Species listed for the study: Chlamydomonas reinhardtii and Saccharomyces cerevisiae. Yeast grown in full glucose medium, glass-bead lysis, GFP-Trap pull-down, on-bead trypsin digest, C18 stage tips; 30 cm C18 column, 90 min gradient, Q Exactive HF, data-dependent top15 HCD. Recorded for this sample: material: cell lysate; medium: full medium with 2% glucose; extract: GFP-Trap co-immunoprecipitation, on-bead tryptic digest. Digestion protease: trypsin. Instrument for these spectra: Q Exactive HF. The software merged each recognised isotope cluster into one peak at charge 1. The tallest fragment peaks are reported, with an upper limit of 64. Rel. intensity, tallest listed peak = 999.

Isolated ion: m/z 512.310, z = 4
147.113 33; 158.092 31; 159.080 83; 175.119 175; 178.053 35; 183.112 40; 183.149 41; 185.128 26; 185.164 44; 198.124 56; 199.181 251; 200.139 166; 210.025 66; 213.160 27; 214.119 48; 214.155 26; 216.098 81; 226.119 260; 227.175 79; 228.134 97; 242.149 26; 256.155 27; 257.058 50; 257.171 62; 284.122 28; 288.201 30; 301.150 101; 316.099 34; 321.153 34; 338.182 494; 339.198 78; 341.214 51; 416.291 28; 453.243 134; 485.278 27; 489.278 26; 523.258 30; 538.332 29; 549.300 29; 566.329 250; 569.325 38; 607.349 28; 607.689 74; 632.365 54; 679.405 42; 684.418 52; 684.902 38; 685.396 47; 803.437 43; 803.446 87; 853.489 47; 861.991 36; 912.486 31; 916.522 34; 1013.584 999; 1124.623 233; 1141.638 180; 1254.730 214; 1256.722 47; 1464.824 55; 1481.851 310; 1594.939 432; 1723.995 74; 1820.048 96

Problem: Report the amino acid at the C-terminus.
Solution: Residue: arginine (R).

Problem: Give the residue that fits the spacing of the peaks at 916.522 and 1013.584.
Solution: Here the gap is 97.062, a match for proline (P) with its residue mass of 97.053.

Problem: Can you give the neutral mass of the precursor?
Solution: 2045.211 Da, which is the difference m/z − 1.00728 multiplied by 4.

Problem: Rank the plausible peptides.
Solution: LLPQINILQPIKGESARR
Estimated confidence: confident, 99%
Lower-ranked matches: none

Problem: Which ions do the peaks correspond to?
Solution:
* 158.09 = y1-NH3
* 175.12 = y1
* 198.12 = internal PQ-CO
* 199.18 = a2
* 200.14 = internal IN-CO
* 214.16 = internal QI-CO
* 226.12 = internal PQ
* 227.18 = b2
* 228.13 = internal IN
* 242.15 = internal QI
* 338.18 = y6++
* 453.24 = internal PQIN
* 566.33 = internal PQINI
* 607.35 = y16+++
* 679.41 = b6
* 684.42 = y12++
* 803.45 = y7
* 853.49 = y15-NH3++
* 861.99 = y15++
* 916.52 = y8
* 1013.58 = y9
* 1124.62 = y10-NH3
* 1141.64 = y10
* 1254.73 = y11
* 1464.82 = y13-NH3
* 1481.85 = y13
* 1594.94 = y14
* 1820.05 = y16

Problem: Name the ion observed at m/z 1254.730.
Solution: It is y11 at m/z 1254.730: the last 11 residues (LQPIKGESARR), charge 1+.

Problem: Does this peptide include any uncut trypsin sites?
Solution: The number of missed sites is 2: after K12 and R17.

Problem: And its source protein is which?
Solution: DNA-directed RNA polymerases I and III subunit RPAC1 (RPC40, P07703, Saccharomyces cerevisiae), residues 229 to 246.

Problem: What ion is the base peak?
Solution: The peak at m/z 1013.584 is the ion y9, which here means the last 9 residues (PIKGESARR), charge 1+.